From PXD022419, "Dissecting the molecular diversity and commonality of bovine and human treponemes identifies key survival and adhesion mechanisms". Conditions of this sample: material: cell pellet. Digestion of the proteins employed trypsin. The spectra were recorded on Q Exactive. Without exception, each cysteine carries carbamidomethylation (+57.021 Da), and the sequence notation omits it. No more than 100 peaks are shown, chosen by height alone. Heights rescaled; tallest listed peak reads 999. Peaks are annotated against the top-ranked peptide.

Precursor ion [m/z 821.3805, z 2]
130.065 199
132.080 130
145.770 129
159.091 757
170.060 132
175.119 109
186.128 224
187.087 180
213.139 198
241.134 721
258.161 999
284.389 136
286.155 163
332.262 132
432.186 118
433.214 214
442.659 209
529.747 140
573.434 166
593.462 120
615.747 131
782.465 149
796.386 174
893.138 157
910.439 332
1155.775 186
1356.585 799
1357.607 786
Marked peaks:
  175.119 y1
  433.214 y4
  796.386 y7
  910.439 y8
  1356.585 y12
  286.155 b2
  258.161 a2
  159.091 immonium W
Proposed sequence: WVSETENSLYGNSR, 90%
Chemical formula: C70H104N20O26
Calculated mass: 1640.7431 Da
Mass error: +2.1 ppm
Cleavages seen: 5 of 13
Residues whose order the peaks leave open: W1-V2, S3-E6, S8-Y10, G11-S13